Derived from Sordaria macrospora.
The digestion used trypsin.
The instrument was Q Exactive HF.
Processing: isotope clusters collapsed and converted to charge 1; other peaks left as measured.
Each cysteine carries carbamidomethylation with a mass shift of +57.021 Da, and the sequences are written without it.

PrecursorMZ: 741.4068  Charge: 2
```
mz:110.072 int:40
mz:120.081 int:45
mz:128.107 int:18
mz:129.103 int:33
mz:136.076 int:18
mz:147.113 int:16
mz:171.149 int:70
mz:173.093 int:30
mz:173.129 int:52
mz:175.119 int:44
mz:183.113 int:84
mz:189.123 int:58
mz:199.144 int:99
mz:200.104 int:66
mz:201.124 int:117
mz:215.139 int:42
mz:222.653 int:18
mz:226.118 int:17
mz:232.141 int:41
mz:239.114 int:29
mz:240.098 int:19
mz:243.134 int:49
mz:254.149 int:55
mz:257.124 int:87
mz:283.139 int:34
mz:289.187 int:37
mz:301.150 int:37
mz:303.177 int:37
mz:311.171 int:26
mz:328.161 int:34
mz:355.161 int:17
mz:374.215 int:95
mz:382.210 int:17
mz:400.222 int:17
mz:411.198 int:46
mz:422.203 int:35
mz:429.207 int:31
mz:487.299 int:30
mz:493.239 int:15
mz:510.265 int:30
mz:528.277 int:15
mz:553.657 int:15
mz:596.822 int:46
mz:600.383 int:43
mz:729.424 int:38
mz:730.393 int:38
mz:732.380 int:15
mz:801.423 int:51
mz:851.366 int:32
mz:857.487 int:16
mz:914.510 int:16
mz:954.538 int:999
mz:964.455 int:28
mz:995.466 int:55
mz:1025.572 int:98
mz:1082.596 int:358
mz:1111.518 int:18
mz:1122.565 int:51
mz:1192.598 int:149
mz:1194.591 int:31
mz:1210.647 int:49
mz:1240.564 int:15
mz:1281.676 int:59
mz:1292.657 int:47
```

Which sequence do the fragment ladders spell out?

The uncharged mass of the precursor at m/z 741.4068 (2+) is 1480.799 Da.

y-ion ladder, read starting at the C-terminus, from H2O plus a proton (19.018):
y1 175.119: +156.101 = R
y2 232.141: +57.022 = G
y3 303.177: +71.036 = A
y4 374.215: +71.038 = A
y5 487.299: +113.084 = L/I
y6 600.383: +113.084 = L/I
y7 729.424: +129.041 = E
y8 857.487: +128.063 = Q
y9 954.538: +97.051 = P
y10 1025.572: +71.034 = A
y11 1082.596: +57.024 = G
y12 1210.647: +128.051 = Q
What is left from the last y ion to MH+: 271.16 = a stretch that the mass alone does not identify

b ions, from the N-terminus, starting at a proton (1.007):
b2 201.124: +200.117 = a mass that would fit L/I + S, or T + V
b4 400.222: +199.098 = a mass that would fit A + Q
b ion 528.277: +128.055 = a mass that would fit Q, or A + G

Between the cleavages of b 201.124 and y 1210.647, by the precursor mass: 71.04 = A

Putting the steps together: <200.117>AQGAPQELLAAGR. This is not a full sequence. I and L are not distinguished.

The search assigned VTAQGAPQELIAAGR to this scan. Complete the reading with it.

Gap 200.117 -> VT (200.116)
Total: 1480.800 Da calculated, 1480.799 Da from the precursor.

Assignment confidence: very strong
Peak identities:
- 173.09: internal TA
- 173.13: a2
- 175.12: y1
- 183.11: b2-18
- 200.10: internal AQ
- 201.12: b2
- 215.14: internal EL-28
- 226.12: internal PQ
- 232.14: y2
- 243.13: internal EL
- 254.15: b3-18
- 257.12: internal AQG
- 283.14: internal TAQ-18
- 301.15: internal TAQ
- 303.18: y3
- 328.16: internal AQGA
- 355.16: internal PQE
- 374.22: y4
- 382.21: b4-18
- 400.22: b4
- 487.30: y5
- 510.27: b6-18
- 528.28: b6
- 596.82: y12-18^2
- 600.38: y6
- 729.42: y7
- 857.49: y8
- 954.54: y9
- 1025.57: y10
- 1082.60: y11
- 1210.65: y12